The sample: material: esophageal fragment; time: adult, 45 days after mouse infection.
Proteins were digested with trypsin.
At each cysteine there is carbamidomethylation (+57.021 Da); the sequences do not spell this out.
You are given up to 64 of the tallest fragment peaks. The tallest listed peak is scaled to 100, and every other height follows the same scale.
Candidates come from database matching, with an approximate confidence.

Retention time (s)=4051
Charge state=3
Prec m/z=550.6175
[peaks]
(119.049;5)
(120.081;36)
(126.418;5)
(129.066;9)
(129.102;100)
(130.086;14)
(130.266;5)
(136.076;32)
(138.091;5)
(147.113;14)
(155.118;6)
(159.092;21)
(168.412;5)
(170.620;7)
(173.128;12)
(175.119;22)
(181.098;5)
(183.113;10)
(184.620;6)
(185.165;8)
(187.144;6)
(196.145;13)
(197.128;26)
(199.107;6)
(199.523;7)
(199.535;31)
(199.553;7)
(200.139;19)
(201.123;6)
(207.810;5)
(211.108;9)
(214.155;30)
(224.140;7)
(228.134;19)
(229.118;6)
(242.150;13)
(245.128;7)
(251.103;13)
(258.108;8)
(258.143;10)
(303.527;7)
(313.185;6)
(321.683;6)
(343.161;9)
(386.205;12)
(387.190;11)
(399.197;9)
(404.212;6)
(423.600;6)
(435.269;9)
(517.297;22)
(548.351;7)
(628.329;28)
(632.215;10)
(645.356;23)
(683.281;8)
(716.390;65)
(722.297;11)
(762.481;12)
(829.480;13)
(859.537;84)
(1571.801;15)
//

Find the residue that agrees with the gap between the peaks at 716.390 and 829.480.
A residue mass of 113.084, that of leucine or isoleucine (L/I), matches the observed gap of 113.090.

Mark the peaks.
y1 +K at 147.113 | y3 +QE at 404.212 | y4 +L at 517.297 | y5 +Q at 645.356 | y6 +A at 716.390 | y7 +L at 829.480 | b2 +NL at 228.134 | b3 +D at 343.161 | b6 +YTD at 722.297 | y1-H2O at 129.102 | y1-NH3 at 130.086 | y2-H2O at 258.143 | y3-H2O at 386.205 | y3-NH3 at 387.190 | y5-NH3 at 628.329 | b2-NH3 at 211.108 | a2 at 200.139 | LAQ internal at 313.185 | imm(Y) at 136.076

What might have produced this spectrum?
1. NLDYTDVLAQLQEK: 0.99

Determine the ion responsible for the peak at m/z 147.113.
At m/z 147.113: y1, corresponding to the last residue (K), charge 1+.